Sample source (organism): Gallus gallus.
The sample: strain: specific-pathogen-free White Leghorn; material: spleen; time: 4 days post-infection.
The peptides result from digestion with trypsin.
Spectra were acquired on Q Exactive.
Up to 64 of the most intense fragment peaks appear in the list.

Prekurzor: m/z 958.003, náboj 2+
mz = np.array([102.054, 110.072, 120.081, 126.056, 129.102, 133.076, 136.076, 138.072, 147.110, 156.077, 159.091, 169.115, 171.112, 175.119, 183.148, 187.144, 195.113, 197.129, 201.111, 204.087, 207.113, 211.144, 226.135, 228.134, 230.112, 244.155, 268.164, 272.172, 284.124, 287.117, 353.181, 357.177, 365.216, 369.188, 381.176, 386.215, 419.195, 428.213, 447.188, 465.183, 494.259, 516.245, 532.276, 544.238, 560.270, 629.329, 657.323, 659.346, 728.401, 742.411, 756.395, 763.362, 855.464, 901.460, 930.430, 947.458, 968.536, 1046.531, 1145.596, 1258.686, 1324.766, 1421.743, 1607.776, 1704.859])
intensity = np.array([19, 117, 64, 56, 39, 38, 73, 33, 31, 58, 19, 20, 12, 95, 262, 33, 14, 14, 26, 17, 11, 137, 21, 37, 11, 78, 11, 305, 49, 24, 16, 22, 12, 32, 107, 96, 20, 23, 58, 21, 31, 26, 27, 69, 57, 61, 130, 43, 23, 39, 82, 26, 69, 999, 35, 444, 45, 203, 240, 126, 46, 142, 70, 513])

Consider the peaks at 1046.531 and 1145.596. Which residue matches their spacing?
Gap: 99.065 | Match: valine (V) | Residue mass: 99.068

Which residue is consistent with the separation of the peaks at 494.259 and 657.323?
The interval measures 163.064 and matches tyrosine (Y), residue mass 163.063.

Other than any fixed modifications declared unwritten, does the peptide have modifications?
No.

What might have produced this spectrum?
1) LPPGEYIVVPSTFEPNR (prob. 98%)

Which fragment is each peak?
  102.05 imm. E
  120.08 imm. F
  136.08 imm. Y
  175.12 y1
  183.15 a2
  195.11 internal PP
  197.13 internal VP
  211.14 b2
  284.12 internal PGE
  365.22 b4
  369.19 y3-NH3
  381.18 internal PPGE
  386.22 y3
  447.19 internal PGEY
  494.26 b5
  544.24 internal PPGEY
  560.27 internal PGEYI
  629.33 a6
  657.32 b6
  901.46 y16^2+
  930.43 y8-NH3
  947.46 y8
  968.54 b9
  1046.53 y9
  1145.60 y10
  1258.69 y11
  1421.74 y12
  1704.86 y15

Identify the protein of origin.
Calpain-1 catalytic subunit (O42133), residues 490 to 506; number of other genes with the same peptide: 1.

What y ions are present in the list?
y1, y3, y8, y9, y10, y11, y12, y15 and y16.